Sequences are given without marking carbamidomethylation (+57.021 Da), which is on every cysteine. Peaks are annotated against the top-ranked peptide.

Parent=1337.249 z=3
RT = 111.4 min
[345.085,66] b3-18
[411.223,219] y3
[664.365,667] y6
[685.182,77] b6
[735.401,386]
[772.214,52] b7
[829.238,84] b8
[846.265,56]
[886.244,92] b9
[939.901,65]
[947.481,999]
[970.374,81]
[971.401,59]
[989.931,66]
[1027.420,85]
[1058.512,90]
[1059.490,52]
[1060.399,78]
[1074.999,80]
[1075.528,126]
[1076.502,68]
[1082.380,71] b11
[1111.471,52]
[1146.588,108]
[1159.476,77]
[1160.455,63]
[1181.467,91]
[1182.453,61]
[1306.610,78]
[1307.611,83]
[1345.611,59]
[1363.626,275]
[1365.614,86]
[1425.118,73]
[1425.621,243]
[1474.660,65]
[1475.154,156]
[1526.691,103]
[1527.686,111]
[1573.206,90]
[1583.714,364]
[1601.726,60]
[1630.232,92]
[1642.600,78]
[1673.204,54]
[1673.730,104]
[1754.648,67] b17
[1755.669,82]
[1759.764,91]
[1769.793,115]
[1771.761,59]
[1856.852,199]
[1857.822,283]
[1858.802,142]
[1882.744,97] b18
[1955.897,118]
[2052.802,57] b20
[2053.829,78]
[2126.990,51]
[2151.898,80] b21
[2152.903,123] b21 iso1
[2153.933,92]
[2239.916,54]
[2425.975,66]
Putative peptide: DSCQGDSGGPVVCNGELQGIVSWGYGCALADNPGVYTK, carrying a sodium ion in place of a proton (+21.982 Da) at an undetermined site
Estimated probability: 40%
Next best: none

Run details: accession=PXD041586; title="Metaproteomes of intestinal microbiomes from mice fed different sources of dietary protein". Conditions of this sample: strain: C57BL/6J; material: feces; treatment: 20% casein protein diet. Protein digestion was performed with trypsin. MS/MS on Q Exactive HF, fragmentation by HCD.